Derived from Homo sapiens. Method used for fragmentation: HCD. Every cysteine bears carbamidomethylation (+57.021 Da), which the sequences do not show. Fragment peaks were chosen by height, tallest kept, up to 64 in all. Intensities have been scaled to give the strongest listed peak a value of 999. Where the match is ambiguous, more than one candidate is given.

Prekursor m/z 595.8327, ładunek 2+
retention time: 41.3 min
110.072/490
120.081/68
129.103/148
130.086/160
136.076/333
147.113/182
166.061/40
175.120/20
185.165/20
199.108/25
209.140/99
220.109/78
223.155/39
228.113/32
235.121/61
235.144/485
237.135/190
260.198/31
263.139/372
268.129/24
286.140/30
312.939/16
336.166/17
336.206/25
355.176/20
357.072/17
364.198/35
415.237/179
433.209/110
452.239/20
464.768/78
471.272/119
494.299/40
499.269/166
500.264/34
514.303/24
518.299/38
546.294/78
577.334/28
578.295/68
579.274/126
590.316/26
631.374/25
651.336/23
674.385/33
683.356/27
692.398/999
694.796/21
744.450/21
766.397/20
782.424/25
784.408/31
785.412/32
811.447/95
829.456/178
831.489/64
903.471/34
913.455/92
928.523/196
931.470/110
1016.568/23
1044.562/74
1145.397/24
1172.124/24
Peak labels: immonium H (110.072), immonium F (120.081), y1-H2O+ (129.103), y1-NH3+ (130.086), immonium Y (136.076), y1+ (147.113), int(PT) (199.108), int(VH-CO) (209.140), int(HP) (235.121), a2+ (235.144), int(VH) (237.135), y2+ (260.198), b2+ (263.139), int(PTS-H2O) (268.129), int(PTS) (286.140), int(HPT) (336.166), int(VVH) (336.206), y7++ (415.237), int(PTSF) (433.209), y8++ (464.768), a4+ (471.272), y4+ (494.299), b4+ (499.269), y9++ (514.303), int(PTSFI) (546.294), y5-H2O+ (577.334), y6-H2O+ (674.385), y6+ (692.398), b7-H2O+ (766.397), b7+ (784.408), y7-H2O+ (811.447), y7+ (829.456), a8+ (903.471), b8-H2O+ (913.455), y8+ (928.523), b8+ (931.470), b9+ (1044.562)
Rank 1: YVVHPTSFIK (very high, 99%)
Elemental formula: C58H87N13O14 | Precursor error: +1.1 ppm | Backbone bonds with an ion: 8 of 9 | Source protein: Rho GTPase-activating protein 8 (ARHGAP8, P85298) | Position in protein: 140-149 | Taxon: Homo sapiens | Residues the ladder does not order: P5-T6